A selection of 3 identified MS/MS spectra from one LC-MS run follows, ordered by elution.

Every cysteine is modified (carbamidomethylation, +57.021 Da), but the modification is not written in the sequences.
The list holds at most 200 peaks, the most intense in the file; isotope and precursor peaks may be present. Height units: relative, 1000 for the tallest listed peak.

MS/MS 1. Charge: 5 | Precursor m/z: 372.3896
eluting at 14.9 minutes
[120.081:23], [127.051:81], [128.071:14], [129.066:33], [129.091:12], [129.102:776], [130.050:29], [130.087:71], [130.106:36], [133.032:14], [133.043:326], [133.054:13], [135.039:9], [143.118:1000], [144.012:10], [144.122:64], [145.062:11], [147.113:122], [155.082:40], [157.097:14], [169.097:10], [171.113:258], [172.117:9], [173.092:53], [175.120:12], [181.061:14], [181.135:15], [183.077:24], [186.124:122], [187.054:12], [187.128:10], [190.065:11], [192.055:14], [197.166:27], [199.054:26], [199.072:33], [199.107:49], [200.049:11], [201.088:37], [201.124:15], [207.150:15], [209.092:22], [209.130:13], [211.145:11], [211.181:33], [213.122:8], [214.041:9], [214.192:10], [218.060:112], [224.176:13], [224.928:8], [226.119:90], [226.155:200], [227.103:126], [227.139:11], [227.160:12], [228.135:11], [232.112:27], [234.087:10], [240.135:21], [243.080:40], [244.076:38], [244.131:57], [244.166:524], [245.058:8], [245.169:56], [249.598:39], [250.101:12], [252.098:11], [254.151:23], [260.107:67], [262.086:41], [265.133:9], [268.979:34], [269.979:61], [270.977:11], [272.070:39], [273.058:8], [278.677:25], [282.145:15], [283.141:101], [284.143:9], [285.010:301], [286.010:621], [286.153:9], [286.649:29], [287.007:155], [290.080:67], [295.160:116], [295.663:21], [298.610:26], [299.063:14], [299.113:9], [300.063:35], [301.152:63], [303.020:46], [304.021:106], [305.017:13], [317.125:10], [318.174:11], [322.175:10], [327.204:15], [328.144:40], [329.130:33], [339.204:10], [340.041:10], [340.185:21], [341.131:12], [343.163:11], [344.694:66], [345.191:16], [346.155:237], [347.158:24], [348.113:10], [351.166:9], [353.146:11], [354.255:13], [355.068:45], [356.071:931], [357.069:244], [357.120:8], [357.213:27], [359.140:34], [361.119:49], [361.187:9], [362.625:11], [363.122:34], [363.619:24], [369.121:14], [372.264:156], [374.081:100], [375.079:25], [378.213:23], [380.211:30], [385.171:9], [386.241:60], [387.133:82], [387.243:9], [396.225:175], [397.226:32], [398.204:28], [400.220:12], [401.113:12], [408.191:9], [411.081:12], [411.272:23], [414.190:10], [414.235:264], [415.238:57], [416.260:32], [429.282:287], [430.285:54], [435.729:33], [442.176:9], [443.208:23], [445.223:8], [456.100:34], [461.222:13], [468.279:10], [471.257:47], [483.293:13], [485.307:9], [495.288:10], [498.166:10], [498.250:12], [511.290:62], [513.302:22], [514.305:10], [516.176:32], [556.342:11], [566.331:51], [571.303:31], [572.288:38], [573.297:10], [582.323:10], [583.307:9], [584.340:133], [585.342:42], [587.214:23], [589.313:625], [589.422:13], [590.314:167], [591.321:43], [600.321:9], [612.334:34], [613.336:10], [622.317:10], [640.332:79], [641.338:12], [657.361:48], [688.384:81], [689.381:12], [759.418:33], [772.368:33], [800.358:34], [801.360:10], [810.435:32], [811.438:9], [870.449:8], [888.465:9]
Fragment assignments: 147.113 is y1 +K; 244.166 is y2 +P; 429.282 is y4 +GK; 589.313 is y5 +C; 295.160 is y5 2+; 688.384 is y6 +V; 344.694 is y6 2+; 759.418 is y7 +A; 380.211 is y7 2+; 888.465 is y8 +E; 171.113 is b2 +AV; 228.135 is b3 +G; 343.163 is b4 +D; 471.257 is b5 +K; 584.340 is b6 +L; 810.435 is b8 +PE; 129.102 is y1-H2O; 130.087 is y1-NH3; 226.155 is y2-H2O; 227.139 is y2-NH3; 411.272 is y4-H2O; 572.288 is y5-NH3; 286.649 is y5-NH3 2+; 870.449 is y8-H2O; 435.729 is y8-H2O 2+; 566.331 is b6-H2O; 143.118 is a2; 556.342 is a6; 301.152 is internal GDK; 317.125 is internal VCG; 322.175 is internal LPE-H2O; 340.185 is internal LPE; 346.155 is internal CGK; 357.213 is internal DKL; 361.119 is internal CEA; 369.121 is internal PEC-H2O; 387.133 is internal PEC; 400.220 is internal VGDK; 414.235 is internal GDKL; 443.208 is internal CGKP; 445.223 is internal VCGK; 468.279 is internal KLPE; 516.176 is internal PECE; 587.214 is internal PECEA; 133.043 is imm(C(cam)); 130.106 is y1-H2O M+1; 144.122 is a2 M+1; 172.117 is b2 M+1; 227.160 is y2-H2O M+1; 245.169 is y2 M+1; 295.663 is y5 2+ M+1; 347.158 is internal CGK M+1; 415.238 is internal GDKL M+1; 430.285 is y4 M+1; 585.342 is b6 M+1; 590.314 is y5 M+1; 591.321 is y5 M+2; 689.381 is y6 M+1; 811.438 is b8 M+1
Best hit: AVGDKLPECEAVCGKPK 99%
Theoretical neutral mass: 1856.9125 Da
Intensity explained: 51%
Backbone bonds with an ion: 13 of 16
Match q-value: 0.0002

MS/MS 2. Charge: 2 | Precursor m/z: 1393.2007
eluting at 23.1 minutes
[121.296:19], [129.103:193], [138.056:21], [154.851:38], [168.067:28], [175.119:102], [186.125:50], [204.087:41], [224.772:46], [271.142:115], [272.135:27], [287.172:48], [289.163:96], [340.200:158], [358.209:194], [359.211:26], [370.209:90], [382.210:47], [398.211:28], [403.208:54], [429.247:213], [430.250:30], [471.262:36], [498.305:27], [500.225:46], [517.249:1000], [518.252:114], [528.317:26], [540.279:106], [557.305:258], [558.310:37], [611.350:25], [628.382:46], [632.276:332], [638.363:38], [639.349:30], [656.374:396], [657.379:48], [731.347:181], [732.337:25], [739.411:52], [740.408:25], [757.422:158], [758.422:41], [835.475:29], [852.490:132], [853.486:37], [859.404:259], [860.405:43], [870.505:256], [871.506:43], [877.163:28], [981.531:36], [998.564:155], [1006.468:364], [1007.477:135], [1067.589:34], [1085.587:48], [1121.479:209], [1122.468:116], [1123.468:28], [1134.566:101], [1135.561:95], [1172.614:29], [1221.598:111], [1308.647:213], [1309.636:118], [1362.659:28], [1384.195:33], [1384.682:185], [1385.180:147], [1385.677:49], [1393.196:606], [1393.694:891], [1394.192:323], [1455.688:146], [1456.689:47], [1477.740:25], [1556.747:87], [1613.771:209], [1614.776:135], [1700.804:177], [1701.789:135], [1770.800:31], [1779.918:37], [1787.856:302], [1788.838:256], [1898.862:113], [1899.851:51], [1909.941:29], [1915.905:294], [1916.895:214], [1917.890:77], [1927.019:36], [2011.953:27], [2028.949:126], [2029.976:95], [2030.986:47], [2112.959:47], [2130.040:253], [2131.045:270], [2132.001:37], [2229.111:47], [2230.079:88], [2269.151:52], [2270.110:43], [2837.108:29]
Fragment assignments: 175.119 is y1 +R; 289.163 is y2 +N; 403.208 is y3 +N; 517.249 is y4 +N; 632.276 is y5 +D; 731.347 is y6 +V; 859.404 is y7 +Q; 1006.468 is y8 +F; 1134.566 is y9 +K; 1221.598 is y10 +S; 1455.688 is y12 +FS; 1556.747 is y13 +T; 1613.771 is y14 +G; 1700.804 is y15 +S; 1915.905 is y17 +QS; 2130.040 is y19 +TI; 2229.111 is y20 +V; 287.172 is b3 +TGK; 358.209 is b4 +A; 429.247 is b5 +A; 557.305 is b6 +Q; 656.374 is b7 +V; 757.422 is b8 +T; 870.505 is b9 +I; 998.564 is b10 +Q; 1085.587 is b11 +S; 1779.918 is b18; 2269.151 is b22; 272.135 is y2-NH3; 500.225 is y4-NH3; 1770.800 is y16-NH3; 1898.862 is y17-NH3; 2011.953 is y18-NH3; 340.200 is b4-H2O; 540.279 is b6-NH3; 638.363 is b7-H2O; 639.349 is b7-NH3; 739.411 is b8-H2O; 852.490 is b9-H2O; 981.531 is b10-NH3; 1067.589 is b11-H2O; 628.382 is a7; 1384.195 is precursor-H2O 2+; 1384.682 is precursor-NH3 2+; 1393.196 is precursor 2+; 186.125 is internal GK; 271.142 is internal AAQ; 370.209 is internal AAQV; 359.211 is b4 M+1; 430.250 is b5 M+1; 518.252 is y4 M+1; 558.310 is b6 M+1; 657.379 is b7 M+1; 740.408 is b8-H2O M+1; 758.422 is b8 M+1; 853.486 is b9-H2O M+1; 860.405 is y7 M+1; 871.506 is b9 M+1; 1007.477 is y8 M+1; 1135.561 is y9 M+1; 1385.180 is precursor-NH3 2+ M+1; 1385.677 is precursor-NH3 2+ M+2; 1393.694 is precursor 2+ M+1; 1394.192 is precursor 2+ M+2; 1456.689 is y12 M+1; 1614.776 is y14 M+1; 1899.851 is y17-NH3 M+1; 1916.895 is y17 M+1; 1917.890 is y17 M+2; 2131.045 is y19 M+1
Best hit: TGKAAQVTIQSSGTFSSKFQVDNNNR 99%
Theoretical neutral mass: 2784.3791 Da
Intensity explained: 80%
Backbone bonds with an ion: 22 of 25
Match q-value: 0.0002
Protein: Alpha-2-macroglobulin (A2M, P01023)
Taxon: Homo sapiens

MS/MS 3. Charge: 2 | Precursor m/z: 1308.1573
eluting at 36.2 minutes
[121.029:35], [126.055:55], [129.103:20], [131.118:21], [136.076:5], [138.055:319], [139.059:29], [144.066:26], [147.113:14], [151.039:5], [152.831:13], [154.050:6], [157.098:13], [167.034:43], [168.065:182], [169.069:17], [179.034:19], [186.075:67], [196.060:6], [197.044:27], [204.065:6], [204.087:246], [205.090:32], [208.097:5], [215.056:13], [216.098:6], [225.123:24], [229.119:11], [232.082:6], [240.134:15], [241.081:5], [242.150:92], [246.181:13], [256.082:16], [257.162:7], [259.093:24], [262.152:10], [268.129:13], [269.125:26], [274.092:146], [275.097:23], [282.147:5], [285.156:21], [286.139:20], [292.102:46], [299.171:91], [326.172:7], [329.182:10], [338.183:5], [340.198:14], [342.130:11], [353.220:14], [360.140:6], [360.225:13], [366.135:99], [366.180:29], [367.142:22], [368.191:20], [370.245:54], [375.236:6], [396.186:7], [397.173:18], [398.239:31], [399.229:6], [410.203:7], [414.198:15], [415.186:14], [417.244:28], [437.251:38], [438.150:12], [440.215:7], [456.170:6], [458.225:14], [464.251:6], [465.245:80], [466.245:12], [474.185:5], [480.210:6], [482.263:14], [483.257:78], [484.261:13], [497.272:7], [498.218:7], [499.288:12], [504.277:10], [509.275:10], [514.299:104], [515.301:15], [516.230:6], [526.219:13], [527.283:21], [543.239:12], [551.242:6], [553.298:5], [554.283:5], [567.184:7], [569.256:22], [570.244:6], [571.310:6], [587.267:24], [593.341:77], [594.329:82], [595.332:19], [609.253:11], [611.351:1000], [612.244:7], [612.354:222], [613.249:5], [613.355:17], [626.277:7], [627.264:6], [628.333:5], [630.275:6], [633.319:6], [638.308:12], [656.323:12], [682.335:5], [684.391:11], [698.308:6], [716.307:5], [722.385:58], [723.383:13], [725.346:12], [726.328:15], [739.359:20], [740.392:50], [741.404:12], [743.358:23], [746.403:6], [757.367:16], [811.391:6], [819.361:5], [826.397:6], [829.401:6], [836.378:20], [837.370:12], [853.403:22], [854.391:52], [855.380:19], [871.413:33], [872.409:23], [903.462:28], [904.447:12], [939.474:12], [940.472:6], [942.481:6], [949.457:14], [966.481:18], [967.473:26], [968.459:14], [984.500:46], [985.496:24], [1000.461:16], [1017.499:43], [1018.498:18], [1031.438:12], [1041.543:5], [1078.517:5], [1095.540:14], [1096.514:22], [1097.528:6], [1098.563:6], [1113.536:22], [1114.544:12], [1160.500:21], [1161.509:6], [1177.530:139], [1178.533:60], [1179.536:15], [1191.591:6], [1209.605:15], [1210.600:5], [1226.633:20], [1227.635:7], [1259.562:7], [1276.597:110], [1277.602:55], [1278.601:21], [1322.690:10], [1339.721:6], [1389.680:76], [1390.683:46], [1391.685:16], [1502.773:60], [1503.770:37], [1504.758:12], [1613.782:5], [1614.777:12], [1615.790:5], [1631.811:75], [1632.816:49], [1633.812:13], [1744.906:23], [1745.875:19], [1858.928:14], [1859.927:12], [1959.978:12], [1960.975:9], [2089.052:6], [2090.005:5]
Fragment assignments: 147.113 is y1 +K; 246.181 is y2 +V; 360.225 is y3 +N; 417.244 is y4 +G; 514.299 is y5 +P; 611.351 is y6 +P; 740.392 is y7 +E; 903.462 is y8 +Y; 1017.499 is y9 +N; 1177.530 is y10 +C; 1276.597 is y11 +V; 1389.680 is y12 +L; 1502.773 is y13 +L; 1631.811 is y14 +E; 1744.906 is y15 +I; 1858.928 is y16 +N; 1959.978 is y17 +T; 2089.052 is y18 +E; 242.150 is b2 +LQ; 299.171 is b3 +G; 398.239 is b4 +V; 527.283 is b5 +E; 656.323 is b6 +E; 757.367 is b7 +T; 871.413 is b8 +N; 984.500 is b9 +I; 1113.536 is b10 +E; 1226.633 is b11 +L; 1339.721 is b12 +L; 129.103 is y1-H2O; 497.272 is y5-NH3; 594.329 is y6-NH3; 722.385 is y7-H2O; 1000.461 is y9-NH3; 1160.500 is y10-NH3; 1259.562 is y11-NH3; 1613.782 is y14-H2O; 1614.777 is y14-NH3; 225.123 is b2-NH3; 282.147 is b3-NH3; 509.275 is b5-H2O; 638.308 is b6-H2O; 739.359 is b7-H2O; 853.403 is b8-H2O; 854.391 is b8-NH3; 966.481 is b9-H2O; 967.473 is b9-NH3; 1095.540 is b10-H2O; 1096.514 is b10-NH3; 1209.605 is b11-NH3; 1322.690 is b12-NH3; 370.245 is a4; 499.288 is a5; 628.333 is a6; 157.098 is internal GV; 216.098 is internal TN; 229.119 is internal VE; 241.081 is internal EE-H2O; 259.093 is internal EE; 268.129 is internal GVE-H2O; 269.125 is internal PGN; 285.156 is internal QGV; 286.139 is internal GVE; 329.182 is internal TNI; 342.130 is internal EET-H2O; 360.140 is internal EET; 366.180 is internal PPGN; 368.191 is internal PGNV; 414.198 is internal QGVE; 458.225 is internal ETNI; 465.245 is internal PPGNV; 474.185 is internal EETN; 567.184 is internal CNYE; 136.076 is imm(Y); 466.245 is internal PPGNV M+1; 515.301 is y5 M+1; 595.332 is y6-NH3 M+1; 612.354 is y6 M+1; 613.355 is y6 M+2; 723.383 is y7-H2O M+1; 872.409 is b8 M+1; 985.496 is b9 M+1; 1018.498 is y9 M+1; 1114.544 is b10 M+1; 1161.509 is y10-NH3 M+1; 1178.533 is y10 M+1; 1179.536 is y10 M+2; 1210.600 is b11-NH3 M+1; 1227.635 is b11 M+1; 1277.602 is y11 M+1; 1278.601 is y11 M+2; 1390.683 is y12 M+1; 1391.685 is y12 M+2; 1503.770 is y13 M+1; 1615.790 is y14-NH3 M+1; 1632.816 is y14 M+1; 1633.812 is y14 M+2; 1859.927 is y16 M+1; 1960.975 is y17 M+1
Best hit: LQGVEETNIELLVCNYEPPGNVK 99%
Theoretical neutral mass: 2614.2949 Da
Intensity explained: 61%
Backbone bonds with an ion: 21 of 22
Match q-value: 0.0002
Protein: Peptidase inhibitor 16 (PI16, Q6UXB8)
Taxon: Homo sapiens

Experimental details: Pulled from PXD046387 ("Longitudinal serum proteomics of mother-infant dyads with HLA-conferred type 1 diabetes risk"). Sample species: Homo sapiens. Serum proteomes were profiled longitudinally in mother-infant dyads with HLA-conferred type 1 diabetes susceptibility, where infants were weaned to extensively hydrolyzed or regular infant formula. Maternal samples were taken in pregnancy, at delivery and postpartum, and infant samples from cord blood onward, to study feeding effects, dyad correlations and perinatal and age-related changes. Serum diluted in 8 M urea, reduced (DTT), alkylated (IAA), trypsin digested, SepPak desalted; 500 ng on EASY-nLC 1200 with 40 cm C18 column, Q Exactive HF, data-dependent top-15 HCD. Recorded for this sample: material: serum; clinical group: HLA-conferred type 1 diabetes risk. Enzyme: trypsin. The fragmentation method was HCD, and the measurements were made on Q Exactive HF.